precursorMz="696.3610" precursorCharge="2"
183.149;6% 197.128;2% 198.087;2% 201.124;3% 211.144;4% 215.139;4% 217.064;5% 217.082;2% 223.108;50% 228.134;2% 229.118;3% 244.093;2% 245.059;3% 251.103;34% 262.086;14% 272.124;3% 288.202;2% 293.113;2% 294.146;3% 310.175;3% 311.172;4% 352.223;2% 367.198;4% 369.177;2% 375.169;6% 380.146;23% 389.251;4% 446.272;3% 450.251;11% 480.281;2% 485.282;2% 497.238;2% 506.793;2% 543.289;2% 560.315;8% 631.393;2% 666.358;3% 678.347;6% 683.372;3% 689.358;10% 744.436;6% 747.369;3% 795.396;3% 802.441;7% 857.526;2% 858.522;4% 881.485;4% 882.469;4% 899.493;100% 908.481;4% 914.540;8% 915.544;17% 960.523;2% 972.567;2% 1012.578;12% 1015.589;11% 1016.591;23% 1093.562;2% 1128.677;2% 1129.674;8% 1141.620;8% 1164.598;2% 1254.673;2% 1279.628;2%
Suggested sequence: SYELPIENGTIR
Estimated confidence: 0.99
Molecular formula: C61H98N16O21
Monoisotopic mass: 1390.7092 Da
Explained intensity: 63%
Bonds covered: 9 of 11
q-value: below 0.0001
Species: Chlorobaculum tepidum
Measured neutral mass: 1390.707 Da
Order not shown by the fragments: S1-Y2, I11-R12
Fragment ions: internal-LP-CO (183.149), internal-TI-H2O (197.128), internal-LP (211.144), internal-TI (215.139), a2 (223.108), internal-EN (244.093), b2 (251.103), y2 (288.202), internal-YE (293.113), b3 (380.146), y3 (389.251), y4 (446.272), y8++ (450.251), y9++ (506.793), y5-NH3 (543.289), y5 (560.315), y6 (689.358), y7 (802.441), y8-H2O (881.485), y8-NH3 (882.469), y8 (899.493), y9 (1012.578), y10 (1141.620)
Further peaks fit a co-eluting peptide: IDAGQLEYSLAGR/2 at m/z 696.86, with b2 (229.118), y6 (666.358), y7 (795.396), y8 (908.481), y10 (1093.562), y11 (1164.598), y12 (1279.628)

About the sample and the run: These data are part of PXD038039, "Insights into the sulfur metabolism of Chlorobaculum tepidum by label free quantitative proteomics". Material from Chlorobaculum tepidum TLS was analysed. Recorded for this sample: material: whole cell lysate; time: 40 hours post incubation. Protease for the digest: trypsin. The fragments were produced by HCD.